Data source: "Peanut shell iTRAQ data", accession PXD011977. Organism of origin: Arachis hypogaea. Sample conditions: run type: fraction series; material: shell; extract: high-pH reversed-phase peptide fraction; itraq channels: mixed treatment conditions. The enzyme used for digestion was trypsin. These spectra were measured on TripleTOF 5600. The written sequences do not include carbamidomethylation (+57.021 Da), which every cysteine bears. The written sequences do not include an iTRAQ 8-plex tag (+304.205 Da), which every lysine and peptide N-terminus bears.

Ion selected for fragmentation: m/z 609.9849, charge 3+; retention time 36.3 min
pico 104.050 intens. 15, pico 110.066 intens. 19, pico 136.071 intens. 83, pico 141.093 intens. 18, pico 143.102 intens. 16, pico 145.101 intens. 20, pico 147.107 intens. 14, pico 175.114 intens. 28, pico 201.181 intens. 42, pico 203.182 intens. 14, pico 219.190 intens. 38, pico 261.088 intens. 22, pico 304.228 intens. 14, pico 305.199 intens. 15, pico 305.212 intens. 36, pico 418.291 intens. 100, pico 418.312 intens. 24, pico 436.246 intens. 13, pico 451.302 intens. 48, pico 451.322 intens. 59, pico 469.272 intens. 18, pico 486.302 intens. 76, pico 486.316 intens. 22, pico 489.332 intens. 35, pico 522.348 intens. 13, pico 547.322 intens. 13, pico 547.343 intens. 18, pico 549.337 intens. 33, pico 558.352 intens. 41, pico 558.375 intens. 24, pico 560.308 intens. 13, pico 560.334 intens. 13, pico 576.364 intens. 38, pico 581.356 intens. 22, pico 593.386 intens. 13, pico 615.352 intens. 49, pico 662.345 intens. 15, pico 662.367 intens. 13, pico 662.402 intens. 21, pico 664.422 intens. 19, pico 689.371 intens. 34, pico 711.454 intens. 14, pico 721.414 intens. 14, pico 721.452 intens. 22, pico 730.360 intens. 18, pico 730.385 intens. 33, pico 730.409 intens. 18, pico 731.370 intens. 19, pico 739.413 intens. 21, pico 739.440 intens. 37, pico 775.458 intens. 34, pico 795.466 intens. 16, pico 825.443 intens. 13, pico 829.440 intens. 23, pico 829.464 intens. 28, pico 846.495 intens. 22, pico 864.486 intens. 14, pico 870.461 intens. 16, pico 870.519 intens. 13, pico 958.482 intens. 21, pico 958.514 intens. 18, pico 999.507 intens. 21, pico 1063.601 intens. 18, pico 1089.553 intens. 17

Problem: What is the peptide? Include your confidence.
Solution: LASYMEVDEPTLR
Posterior probability: 99%

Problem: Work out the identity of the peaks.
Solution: 104.05 imm M; 305.21 tag ion; 418.29 b1; 469.27 y4-17; 486.30 y4; 489.33 b2; 558.35 b3-18; 576.36 b3; 615.35 y5; 721.41 b4-18; 730.39 y6; 739.44 b4; 829.44 y7; 870.46 b5; 958.48 y8; 999.51 b6

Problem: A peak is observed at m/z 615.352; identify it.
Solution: m/z 615.352 is labelled y5, which refers to the last 5 residues (EPTLR), charge 1+.

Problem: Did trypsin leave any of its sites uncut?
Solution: None were missed.

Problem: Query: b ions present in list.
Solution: b1, b2, b3, b4, b5 and b6.